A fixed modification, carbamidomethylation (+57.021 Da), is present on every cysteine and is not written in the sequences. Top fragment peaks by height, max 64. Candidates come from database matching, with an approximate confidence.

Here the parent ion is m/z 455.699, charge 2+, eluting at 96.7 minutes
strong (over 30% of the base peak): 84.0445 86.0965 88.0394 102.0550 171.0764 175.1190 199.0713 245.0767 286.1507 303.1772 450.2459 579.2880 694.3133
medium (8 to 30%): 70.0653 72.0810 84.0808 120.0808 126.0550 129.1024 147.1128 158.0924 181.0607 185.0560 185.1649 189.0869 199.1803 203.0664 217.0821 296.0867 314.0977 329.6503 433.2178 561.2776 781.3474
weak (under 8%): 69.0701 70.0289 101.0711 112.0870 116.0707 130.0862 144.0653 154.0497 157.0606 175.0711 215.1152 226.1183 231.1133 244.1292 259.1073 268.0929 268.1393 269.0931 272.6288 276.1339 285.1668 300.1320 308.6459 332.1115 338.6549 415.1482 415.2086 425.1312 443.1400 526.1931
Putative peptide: ESDEFQR [99%]
Share of listed intensity explained: 68%
Backbone bonds with an ion: 6 of 6
Measured neutral mass: 909.383 Da
Stretches of unproven order: none
Assignments:
175.1190: y1 +R
303.1772: y2 +Q
450.2459: y3 +F
579.2880: y4 +E
694.3133: y5 +D
781.3474: y6 +S
217.0821: b2 +ES
332.1115: b3 +D
158.0924: y1-NH3
285.1668: y2-H2O
286.1507: y2-NH3
433.2178: y3-NH3
561.2776: y4-H2O
338.6549: y5-H2O^2+
199.0713: b2-H2O
314.0977: b3-H2O
443.1400: b4-H2O
102.0550: a1
189.0869: a2
175.0711: internal-SD-CO
185.0560: internal-SD-H2O
203.0664: internal-SD
245.0767: internal-DE
276.1339: internal-FQ
84.0445: Imm-E-H2O
88.0394: Imm-D
101.0711: Imm-Q
112.0870: Imm-R-NH3
120.0808: Imm-F

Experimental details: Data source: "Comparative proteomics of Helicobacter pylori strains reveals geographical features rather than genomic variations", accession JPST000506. Experimental condition: organism: Helicobacter pylori. The sample was digested using trypsin.